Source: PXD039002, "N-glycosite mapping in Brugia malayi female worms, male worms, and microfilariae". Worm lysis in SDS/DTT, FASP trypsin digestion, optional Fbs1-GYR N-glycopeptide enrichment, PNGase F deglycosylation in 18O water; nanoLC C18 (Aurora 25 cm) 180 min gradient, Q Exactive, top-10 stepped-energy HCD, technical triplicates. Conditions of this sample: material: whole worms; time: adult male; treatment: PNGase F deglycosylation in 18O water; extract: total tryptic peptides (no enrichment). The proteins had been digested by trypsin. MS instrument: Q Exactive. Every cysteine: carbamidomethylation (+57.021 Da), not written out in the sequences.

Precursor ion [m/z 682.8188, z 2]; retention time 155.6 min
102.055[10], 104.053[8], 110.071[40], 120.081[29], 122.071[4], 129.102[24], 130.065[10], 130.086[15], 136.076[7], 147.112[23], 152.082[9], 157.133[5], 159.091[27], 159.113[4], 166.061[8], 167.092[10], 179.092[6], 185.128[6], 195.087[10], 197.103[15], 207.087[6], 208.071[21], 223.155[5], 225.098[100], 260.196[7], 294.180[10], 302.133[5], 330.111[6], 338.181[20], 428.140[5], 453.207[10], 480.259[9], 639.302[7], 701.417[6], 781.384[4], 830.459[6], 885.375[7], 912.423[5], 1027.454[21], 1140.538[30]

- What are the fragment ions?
  147.112 is y1 +K, 294.180 is y2 +F, 480.259 is y3 +W, 781.384 is y6 +TAE, 912.423 is y7 +M, 1027.454 is y8 +D, 1140.538 is y9 +L, 639.302 is y10++ +H, 225.098 is b2 +SH, 338.181 is b3 +L, 453.207 is b4 +D, 885.375 is b8, 129.102 is y1-H2O, 130.086 is y1-NH3, 207.087 is b2-H2O, 197.103 is a2, 302.133 is internal TAE, 102.055 is imm E, 104.053 is imm M, 110.071 is imm H, 120.081 is imm F, 159.091 is imm W

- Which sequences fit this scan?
  SHLDMTAEWFK (secure)

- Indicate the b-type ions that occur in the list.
  b2, b3, b4 and b8.